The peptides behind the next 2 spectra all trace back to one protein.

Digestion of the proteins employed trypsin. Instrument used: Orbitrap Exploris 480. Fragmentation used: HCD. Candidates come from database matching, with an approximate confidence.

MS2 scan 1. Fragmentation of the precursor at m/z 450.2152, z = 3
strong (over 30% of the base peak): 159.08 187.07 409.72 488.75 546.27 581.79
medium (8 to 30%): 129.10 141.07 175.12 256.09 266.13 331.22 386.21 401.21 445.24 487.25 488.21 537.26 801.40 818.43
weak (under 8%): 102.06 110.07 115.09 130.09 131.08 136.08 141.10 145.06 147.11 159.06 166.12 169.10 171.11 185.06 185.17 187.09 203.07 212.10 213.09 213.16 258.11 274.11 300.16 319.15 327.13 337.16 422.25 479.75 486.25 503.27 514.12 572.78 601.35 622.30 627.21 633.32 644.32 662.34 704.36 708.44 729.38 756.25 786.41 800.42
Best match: DAADSAPAFGDRR [0.99]
Identified fragments: 141.10 = internal-AP-CO, 159.08 = a(2), 166.12 = y(2)^2, 169.10 = internal-AP, 175.12 = y(1), 185.06 = internal-DS-H2O, 187.07 = b(2), 203.07 = internal-DS, 256.09 = internal-ADS-H2O, 258.11 = b(3), 274.11 = internal-ADS, 331.22 = y(2), 401.21 = y(7)-NH3^2, 409.72 = y(7)^2, 445.24 = y(8)^2, 479.75 = y(9)-H2O^2, 486.25 = y(4)-NH3, 488.21 = internal-PAFGD, 488.75 = y(9)^2, 503.27 = y(4), 537.26 = y(10)-H2O^2, 546.27 = y(10)^2, 572.78 = y(11)-H2O^2, 581.79 = y(11)^2, 633.32 = y(5)-NH3, 644.32 = internal-PAFGDR, 704.36 = y(6)-NH3, 800.42 = y(7)-H2O, 801.40 = y(7)-NH3, 818.43 = y(7)

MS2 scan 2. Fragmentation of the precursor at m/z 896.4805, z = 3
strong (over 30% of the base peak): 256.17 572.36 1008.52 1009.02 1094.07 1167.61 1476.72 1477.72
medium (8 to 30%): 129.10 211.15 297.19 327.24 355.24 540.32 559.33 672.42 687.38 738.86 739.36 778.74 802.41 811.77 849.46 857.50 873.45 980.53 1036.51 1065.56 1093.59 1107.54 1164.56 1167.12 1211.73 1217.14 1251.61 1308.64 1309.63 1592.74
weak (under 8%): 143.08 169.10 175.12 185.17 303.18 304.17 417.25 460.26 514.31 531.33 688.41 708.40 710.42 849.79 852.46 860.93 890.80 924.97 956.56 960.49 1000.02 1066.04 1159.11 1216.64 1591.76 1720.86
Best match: AAIVFGLPAKKDPAGSGAYADDGIVQR [0.99]
Identified fragments: 143.08 = b(2), 169.10 = internal-PA, 175.12 = y(1), 211.15 = internal-LP, 256.17 = b(3), 297.19 = internal-PAK, 303.18 = y(2), 304.17 = internal-VFG, 327.24 = a(4), 355.24 = b(4), 417.25 = internal-IVFG, 531.33 = a(6), 540.32 = internal-PAKKD, 559.33 = b(6), 572.36 = y(5), 672.42 = b(7), 687.38 = y(6), 738.86 = y(15)^2, 739.36 = y(15)^2 M+1, 802.41 = y(7), 873.45 = y(8), 890.80 = precursor-NH3^3, 1000.02 = y(20)-NH3^2, 1008.52 = y(20)^2, 1009.02 = y(20)^2 M+1, 1036.51 = y(9), 1107.54 = y(10), 1164.56 = y(11), 1167.12 = y(23)^2, 1211.73 = b(12), 1216.64 = y(24)^2, 1251.61 = y(12), 1308.64 = y(13), 1309.63 = y(13) M+1, 1476.72 = y(15), 1477.72 = y(15) M+1, 1591.76 = y(16)

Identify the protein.
Delta-aminolevulinic acid dehydratase (C3Y92_18180, A0A4P6HUA9, Solidesulfovibrio carbinolicus).

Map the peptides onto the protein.
AAIVFGLPAKKDPAGSGAYADDGIVQR (78-104), DAADSAPAFGDRR (210-222).

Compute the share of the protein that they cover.
Residues covered: 40; residues in the protein: 327; coverage: 12%.